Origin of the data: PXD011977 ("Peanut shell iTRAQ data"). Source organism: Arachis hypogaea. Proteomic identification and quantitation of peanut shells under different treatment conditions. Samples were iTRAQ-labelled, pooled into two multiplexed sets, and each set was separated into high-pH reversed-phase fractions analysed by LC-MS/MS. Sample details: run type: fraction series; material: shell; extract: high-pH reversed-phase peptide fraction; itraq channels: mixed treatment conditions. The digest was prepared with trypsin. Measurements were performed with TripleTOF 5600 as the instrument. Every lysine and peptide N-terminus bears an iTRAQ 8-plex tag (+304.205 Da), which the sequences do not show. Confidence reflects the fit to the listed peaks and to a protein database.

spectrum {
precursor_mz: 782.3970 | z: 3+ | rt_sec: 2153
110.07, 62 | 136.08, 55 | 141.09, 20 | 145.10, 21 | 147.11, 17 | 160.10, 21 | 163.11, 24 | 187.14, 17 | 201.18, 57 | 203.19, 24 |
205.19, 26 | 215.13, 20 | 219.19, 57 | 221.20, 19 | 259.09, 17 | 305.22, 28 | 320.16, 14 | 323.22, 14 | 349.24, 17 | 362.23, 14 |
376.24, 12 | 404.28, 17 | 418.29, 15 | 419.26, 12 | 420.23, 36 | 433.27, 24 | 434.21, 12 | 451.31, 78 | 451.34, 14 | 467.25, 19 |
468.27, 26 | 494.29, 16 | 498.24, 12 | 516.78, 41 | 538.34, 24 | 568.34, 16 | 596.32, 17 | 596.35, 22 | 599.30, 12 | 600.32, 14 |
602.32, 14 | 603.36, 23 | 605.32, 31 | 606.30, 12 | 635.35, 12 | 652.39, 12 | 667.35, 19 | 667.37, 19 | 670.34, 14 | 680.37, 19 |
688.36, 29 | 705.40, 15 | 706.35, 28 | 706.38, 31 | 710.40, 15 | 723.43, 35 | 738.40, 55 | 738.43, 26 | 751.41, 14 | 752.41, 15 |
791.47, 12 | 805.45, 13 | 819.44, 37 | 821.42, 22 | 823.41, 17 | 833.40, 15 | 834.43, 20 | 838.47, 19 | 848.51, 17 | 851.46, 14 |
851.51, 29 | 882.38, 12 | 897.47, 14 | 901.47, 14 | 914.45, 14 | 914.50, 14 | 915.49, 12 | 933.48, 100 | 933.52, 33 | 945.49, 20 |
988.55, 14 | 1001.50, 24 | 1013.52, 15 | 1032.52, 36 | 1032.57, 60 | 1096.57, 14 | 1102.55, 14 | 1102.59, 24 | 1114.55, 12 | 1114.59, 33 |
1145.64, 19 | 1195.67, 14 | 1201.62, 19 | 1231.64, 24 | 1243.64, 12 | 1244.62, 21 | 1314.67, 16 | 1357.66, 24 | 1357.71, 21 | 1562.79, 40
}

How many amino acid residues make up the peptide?
Length: 19 residues.

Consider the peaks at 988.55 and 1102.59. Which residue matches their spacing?
The two peaks differ by 114.04; this matches asparagine (N), residue mass 114.04.

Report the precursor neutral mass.
2344.169 Da = 3 × (m/z − 1.00728).

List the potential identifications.
GAYAALHNETVYASLTGFR, probability 99%

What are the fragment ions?
110.07	imm(H)
362.23	b1
433.27	b2
568.34	a3
667.37	b4
670.34	y12-H2O 2+
680.37	y6
738.40	b5
751.41	y7
851.51	b6
933.48	b15 2+
988.55	b7
1013.52	y9
1096.57	y10-H2O
1102.59	b8
1114.59	y10
1231.64	b9
1243.64	y11
1314.67	b10-H2O
1357.66	y12

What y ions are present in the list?
y6, y7, y9, y10, y11 and y12.

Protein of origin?
Exosome complex component CSL4 C-terminal domain-containing protein (Ahy_A09g043936, A0A445BJA9), residues 34 to 52; the same sequence is also encoded elsewhere (other genes: 1).